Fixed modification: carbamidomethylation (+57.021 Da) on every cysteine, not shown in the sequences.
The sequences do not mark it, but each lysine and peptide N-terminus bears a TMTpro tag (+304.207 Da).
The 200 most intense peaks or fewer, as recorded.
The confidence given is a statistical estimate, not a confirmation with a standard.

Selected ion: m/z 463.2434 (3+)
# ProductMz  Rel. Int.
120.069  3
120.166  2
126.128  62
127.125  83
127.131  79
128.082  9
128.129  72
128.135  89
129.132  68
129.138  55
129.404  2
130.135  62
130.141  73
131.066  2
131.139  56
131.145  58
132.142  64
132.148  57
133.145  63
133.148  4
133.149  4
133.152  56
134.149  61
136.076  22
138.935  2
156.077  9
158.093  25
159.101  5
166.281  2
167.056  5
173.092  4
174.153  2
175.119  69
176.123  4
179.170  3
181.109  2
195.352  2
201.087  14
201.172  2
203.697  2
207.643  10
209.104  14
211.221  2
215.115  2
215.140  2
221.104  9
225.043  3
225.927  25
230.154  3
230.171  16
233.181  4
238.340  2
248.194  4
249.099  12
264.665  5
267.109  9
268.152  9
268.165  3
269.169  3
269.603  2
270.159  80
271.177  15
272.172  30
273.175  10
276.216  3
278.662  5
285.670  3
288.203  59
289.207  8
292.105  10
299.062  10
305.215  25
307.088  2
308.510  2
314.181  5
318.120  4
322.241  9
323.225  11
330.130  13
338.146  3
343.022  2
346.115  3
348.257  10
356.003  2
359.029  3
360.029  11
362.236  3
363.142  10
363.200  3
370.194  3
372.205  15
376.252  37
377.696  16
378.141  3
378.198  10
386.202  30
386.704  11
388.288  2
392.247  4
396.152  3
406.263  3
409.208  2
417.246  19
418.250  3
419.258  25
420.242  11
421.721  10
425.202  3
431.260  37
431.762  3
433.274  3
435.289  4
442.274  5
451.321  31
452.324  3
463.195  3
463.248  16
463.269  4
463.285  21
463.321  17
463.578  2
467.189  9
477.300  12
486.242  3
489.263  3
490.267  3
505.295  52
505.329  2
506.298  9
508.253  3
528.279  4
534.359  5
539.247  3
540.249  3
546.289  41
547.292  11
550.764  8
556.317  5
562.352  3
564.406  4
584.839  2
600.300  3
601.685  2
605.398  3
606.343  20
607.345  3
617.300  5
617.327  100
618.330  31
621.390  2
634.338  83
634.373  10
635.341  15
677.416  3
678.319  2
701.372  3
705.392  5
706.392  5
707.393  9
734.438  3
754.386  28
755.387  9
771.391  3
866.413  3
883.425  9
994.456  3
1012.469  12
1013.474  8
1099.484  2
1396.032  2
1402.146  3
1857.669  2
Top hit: AEEHAEELR
Estimated confidence: near certain
Mods: only the fixed ones | Elemental formula: C52[13C]7H95N15[15N]2O21 | Monoisotopic mass: 1386.7064 Da | Precursor error: +1.4 ppm | Backbone bonds with an ion: 8 of 8 | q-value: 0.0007 | Measured neutral mass: 1386.708 Da
Peaks accounted for:
| m/z | ion |
|---|---|
| 617.327 | y5+ |
| 128.135 | reporter |
| 127.125 | reporter |
| 634.338 | b3+ |
| 127.131 | reporter |
| 130.141 | reporter |
| 128.129 | reporter |
| 175.119 | y1+ |
| 129.132 | reporter |
| 132.142 | reporter |
| 133.145 | reporter |
| 126.128 | reporter |
| 130.135 | reporter |
| 134.149 | reporter |
| 288.203 | y2+ |
| 131.145 | reporter |
| 132.148 | reporter |
| 131.139 | reporter |
| 133.152 | reporter |
| 129.138 | reporter |
| 505.295 | b2+ |
| 546.289 | y4+ |
| 376.252 | b1+ |
| 618.330 | y5+ isotope |
| 386.202 | b4++ |
| 754.386 | y6+ |
| 158.093 | y1-NH3+ |
| 305.215 | tag ion |
| 606.343 | a3+ |
| 417.246 | y3+ |
| 377.696 | y6++ |
| 271.177 | y2-NH3+ |
| 635.341 | b3+ isotope |
| 201.087 | internal-AE |
| 209.104 | internal-HA |
| 330.130 | internal-AEE |
| 249.099 | internal-EH-H2O |
| 1012.469 | y8+ |
| 477.300 | a2+ |
| 386.704 | b4++ isotope |
| 547.292 | y4+ isotope |
| 421.721 | b5++ |
| 378.198 | y6++ isotope |
| 348.257 | a1+ |
| 467.189 | internal-EEHA |
| 883.425 | y7+ |
| 506.298 | b2+ isotope |
| 267.109 | internal-EH |
| 755.387 | y6+ isotope |
| 289.207 | y2+ isotope |
| 1013.474 | y8+ isotope |
| 550.764 | b7++ |
| 173.092 | internal-AE-CO |
| 176.123 | y1+ isotope |
| 528.279 | y4-H2O+ |
| 133.148 | reporter |
| 133.149 | reporter |
| 396.152 | internal-EEH |
| 486.242 | b6++ |
| 338.146 | internal-EHA |
| 378.141 | internal-EEH-H2O |
| 418.250 | y3+ isotope |
| 994.456 | y8-H2O+ |
| 600.300 | y5-NH3+ |
| 607.345 | a3+ isotope |
| 771.391 | b4+ |
| 181.109 | internal-HA-CO |

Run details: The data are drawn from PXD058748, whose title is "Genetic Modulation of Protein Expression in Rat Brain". Species of origin: Rattus norvegicus. The sample: material: whole brain. Digest: trypsin. Instrument and fragmentation method: Orbitrap Fusion, HCD.